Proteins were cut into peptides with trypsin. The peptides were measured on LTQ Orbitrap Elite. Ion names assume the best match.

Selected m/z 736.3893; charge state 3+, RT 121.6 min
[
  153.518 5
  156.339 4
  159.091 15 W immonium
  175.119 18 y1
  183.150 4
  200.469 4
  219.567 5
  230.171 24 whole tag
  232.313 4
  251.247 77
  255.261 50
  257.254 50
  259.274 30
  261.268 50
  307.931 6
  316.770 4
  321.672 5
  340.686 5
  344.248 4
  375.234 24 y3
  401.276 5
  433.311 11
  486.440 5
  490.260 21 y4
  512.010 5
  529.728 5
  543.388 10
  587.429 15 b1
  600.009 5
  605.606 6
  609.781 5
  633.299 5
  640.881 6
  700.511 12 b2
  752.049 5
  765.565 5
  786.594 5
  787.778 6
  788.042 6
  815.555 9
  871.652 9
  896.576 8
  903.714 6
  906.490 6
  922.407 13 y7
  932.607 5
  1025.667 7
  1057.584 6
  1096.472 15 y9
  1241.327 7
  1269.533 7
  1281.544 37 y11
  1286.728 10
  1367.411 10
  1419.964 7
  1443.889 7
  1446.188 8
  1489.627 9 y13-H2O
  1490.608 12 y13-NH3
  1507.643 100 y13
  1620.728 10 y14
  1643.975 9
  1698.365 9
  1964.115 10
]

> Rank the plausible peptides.
(+229.16)-K(+229.16)IPEANSSWMDDSIR
Probability correct: 0.99